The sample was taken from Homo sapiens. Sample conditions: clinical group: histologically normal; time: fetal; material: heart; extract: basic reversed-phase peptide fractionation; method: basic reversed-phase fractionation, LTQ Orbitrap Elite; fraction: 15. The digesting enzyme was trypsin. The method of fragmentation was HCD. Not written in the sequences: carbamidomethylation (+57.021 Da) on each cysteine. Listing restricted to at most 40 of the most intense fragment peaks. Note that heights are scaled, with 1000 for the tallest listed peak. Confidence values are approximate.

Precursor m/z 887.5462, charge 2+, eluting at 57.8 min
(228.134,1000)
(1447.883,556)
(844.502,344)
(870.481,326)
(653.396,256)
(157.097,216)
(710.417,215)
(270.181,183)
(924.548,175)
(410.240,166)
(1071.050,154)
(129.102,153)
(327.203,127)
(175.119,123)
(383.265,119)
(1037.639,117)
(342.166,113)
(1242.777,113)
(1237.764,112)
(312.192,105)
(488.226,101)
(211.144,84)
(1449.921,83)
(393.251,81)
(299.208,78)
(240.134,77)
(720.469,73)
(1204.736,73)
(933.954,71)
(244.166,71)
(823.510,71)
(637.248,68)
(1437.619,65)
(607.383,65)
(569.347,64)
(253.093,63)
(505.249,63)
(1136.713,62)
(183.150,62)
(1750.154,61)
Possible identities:
  [+43.0058]-IAVPITVITLGPPSKPK (confidence 99%)
Modified residues: carbamylation on the N-terminus
Elemental formula: C83H144N20O22
Calculated monoisotopic mass: 1773.0764 Da
Matched intensity: 59%
Cleavages seen: 11 of 16
Protein: Titin (TTN, Q8WZ42)
Protein positions: 28572-28588
Protein's organism: Homo sapiens
Order not fixed by the main ion series: P4-I5, P12-K15, P16-K17
Explained peaks: a1 at 129.10; b1 at 157.10; int. PI-CO at 183.15; int. PI at 211.14; b2 at 228.13; y2 at 244.17; a3 at 299.21; int. PIT at 312.19; b3 at 327.20; int. PPSK at 410.24; y6 at 653.40; y7 at 710.42; y8 at 823.51; y9 at 924.55; y10 at 1037.64; y11 at 1136.71; y12 at 1237.76; y14 at 1447.88